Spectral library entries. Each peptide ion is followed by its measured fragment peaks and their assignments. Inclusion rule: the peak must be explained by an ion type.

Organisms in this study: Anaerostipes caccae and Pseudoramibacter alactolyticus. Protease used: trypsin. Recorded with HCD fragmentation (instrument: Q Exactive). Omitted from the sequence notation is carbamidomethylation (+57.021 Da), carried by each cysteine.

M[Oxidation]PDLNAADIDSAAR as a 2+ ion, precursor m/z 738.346
m/z: 159.077 Int.: 375 = SA internal
m/z: 175.119 Int.: 391 = y1
m/z: 213.087 Int.: 263 = PD internal
m/z: 296.125 Int.: 195 = b3-CH4SO
m/z: 342.112 Int.: 171 = b3-H2O
m/z: 360.120 Int.: 311 = b3
m/z: 404.228 Int.: 320 = y4
m/z: 519.249 Int.: 393 = y5
m/z: 632.331 Int.: 523 = y6
m/z: 706.339 Int.: 318 = precursor-CH4SO++
m/z: 747.355 Int.: 592 = y7
m/z: 818.399 Int.: 998 = y8
m/z: 889.423 Int.: 686 = y9
m/z: 1003.476 Int.: 999 = y10
m/z: 1231.589 Int.: 333 = y12
Certainty: secure

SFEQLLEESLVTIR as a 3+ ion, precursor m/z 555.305
m/z: 120.081 Int.: 231 = Imm-F
m/z: 175.119 Int.: 330 = y1
m/z: 207.113 Int.: 419 = a2
m/z: 389.251 Int.: 649 = y3
m/z: 488.321 Int.: 999 = y4
m/z: 492.209 Int.: 269 = b4
m/z: 601.405 Int.: 480 = y5
m/z: 605.290 Int.: 281 = b5
m/z: 688.435 Int.: 548 = y6
m/z: 817.476 Int.: 445 = y7
m/z: 847.422 Int.: 302 = b7
Certainty: secure